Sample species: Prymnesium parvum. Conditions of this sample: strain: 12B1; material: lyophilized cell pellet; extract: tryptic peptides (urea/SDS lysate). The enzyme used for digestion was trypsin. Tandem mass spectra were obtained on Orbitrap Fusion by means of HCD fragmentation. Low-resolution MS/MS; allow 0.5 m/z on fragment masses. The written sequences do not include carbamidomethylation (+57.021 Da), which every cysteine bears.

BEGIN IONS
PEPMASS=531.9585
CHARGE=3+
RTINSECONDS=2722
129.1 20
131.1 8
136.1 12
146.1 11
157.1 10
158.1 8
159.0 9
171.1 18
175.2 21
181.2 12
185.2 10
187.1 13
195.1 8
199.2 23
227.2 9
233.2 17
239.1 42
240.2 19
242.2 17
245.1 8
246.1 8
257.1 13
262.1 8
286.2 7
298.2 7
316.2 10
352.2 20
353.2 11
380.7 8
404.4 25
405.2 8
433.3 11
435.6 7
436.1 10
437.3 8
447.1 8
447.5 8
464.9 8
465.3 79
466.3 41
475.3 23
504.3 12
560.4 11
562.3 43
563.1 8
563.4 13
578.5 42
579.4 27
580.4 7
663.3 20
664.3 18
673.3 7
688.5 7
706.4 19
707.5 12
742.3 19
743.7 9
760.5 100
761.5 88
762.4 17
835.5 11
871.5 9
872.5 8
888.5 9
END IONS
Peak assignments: y1 +R (175.2); y2 +S (262.1); y4 +AA (404.4); y5 +A (475.3); y6 +S (562.3); y7 +T (663.3); y8 +P (760.5); y8²⁺ (380.7); y9 +Q (888.5); b2 +HT (239.1); b3 +I (352.2); b4 +L (465.3); b4²⁺ (233.2); b5 +L (578.5); b6 +Q (706.4); y1-H2O (157.1); y2-NH3 (245.1); y9-NH3 (871.5); b6-H2O (688.5); b5-H2O or b10²⁺ (560.4)
Best candidate: HTILLQQPTSAAASR (high)
Calculated mass: 1592.8635 Da
Error: -6.1 ppm
Share of listed intensity explained: 46%
Cleavages seen: 12 of 14
Protein: Enhancer of rudimentary homolog (AB1Y20_021440, A0AB34JKL2)
Protein positions: 82-96
Taxon: Prymnesium parvum
Precursor neutral mass: 1592.854 Da
Residues whose order the peaks leave open: H1-T2